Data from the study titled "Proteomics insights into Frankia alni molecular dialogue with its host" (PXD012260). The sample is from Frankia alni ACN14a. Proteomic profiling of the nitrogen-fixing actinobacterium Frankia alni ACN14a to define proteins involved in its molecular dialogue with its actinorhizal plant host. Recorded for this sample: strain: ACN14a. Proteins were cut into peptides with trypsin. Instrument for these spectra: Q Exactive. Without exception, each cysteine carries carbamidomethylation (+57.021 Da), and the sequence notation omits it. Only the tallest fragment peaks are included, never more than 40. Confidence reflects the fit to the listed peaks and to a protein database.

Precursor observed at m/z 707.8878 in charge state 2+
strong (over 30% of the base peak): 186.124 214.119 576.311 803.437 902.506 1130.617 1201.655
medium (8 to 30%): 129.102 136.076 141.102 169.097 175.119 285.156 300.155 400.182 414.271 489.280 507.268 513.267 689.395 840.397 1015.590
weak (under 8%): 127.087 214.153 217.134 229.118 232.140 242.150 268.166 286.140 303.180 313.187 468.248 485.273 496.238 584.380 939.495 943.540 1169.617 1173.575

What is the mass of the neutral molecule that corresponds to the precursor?
Applying (m/z − 1.00728) × 2 yields 1413.761 Da.

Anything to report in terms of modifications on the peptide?
No modification to report.

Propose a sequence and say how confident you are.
{"NVADLVNISSVAGR": "secure"}

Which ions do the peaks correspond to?
175.12 -> y1; 186.12 -> a2; 214.12 -> b2; 229.12 -> internal DL; 232.14 -> y2; 285.16 -> b3; 286.14 -> internal VAD; 300.16 -> internal ADL; 303.18 -> y3; 400.18 -> b4; 485.27 -> a5; 489.28 -> y5; 496.24 -> b5-17; 513.27 -> b5; 576.31 -> y6; 689.40 -> y7; 803.44 -> y8; 902.51 -> y9; 1015.59 -> y10; 1130.62 -> y11; 1201.66 -> y12

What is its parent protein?
Clavaldehyde dehydrogenase (cad, Q0RGK7), residues 136 to 149.

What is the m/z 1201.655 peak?
The ion y12 accounts for m/z 1201.655: the last 12 residues (ADLVNISSVAGR), charge 1+.

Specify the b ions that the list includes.
b2, b3, b4 and b5.

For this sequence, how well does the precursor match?
The error is +2.4 ppm, given a calculated m/z of 707.8861.